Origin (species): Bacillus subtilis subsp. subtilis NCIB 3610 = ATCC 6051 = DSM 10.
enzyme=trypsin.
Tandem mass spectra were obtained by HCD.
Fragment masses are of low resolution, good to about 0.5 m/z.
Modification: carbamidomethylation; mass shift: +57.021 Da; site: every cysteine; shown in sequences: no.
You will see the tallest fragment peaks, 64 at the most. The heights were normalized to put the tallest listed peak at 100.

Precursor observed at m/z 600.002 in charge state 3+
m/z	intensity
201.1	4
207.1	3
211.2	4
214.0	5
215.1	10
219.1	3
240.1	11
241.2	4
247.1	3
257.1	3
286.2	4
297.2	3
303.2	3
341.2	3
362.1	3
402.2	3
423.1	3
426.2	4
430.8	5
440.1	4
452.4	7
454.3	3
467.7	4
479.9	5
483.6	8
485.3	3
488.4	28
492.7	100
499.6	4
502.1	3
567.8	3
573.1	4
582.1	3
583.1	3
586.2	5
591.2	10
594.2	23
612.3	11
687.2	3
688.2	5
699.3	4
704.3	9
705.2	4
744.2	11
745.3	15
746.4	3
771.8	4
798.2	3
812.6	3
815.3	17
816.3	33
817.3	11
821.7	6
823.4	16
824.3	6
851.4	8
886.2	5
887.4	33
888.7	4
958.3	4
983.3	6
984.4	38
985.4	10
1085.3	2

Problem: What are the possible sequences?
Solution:
1) RVFVAMRDPNPLVAGR (near certain)

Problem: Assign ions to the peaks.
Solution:
  488.4 b8++
  823.4 y8+
  612.3 y6+
  215.1 y2-NH3+
  704.3 b6+
  824.3 y8+ isotope
  214.0 y2-H2O+
  771.8 y14++
  573.1 b5+
  705.2 b6+ isotope
  402.2 y4+
  303.2 y3+
  502.1 b4+

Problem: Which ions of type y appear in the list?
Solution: y3, y4, y6, y8 and y14.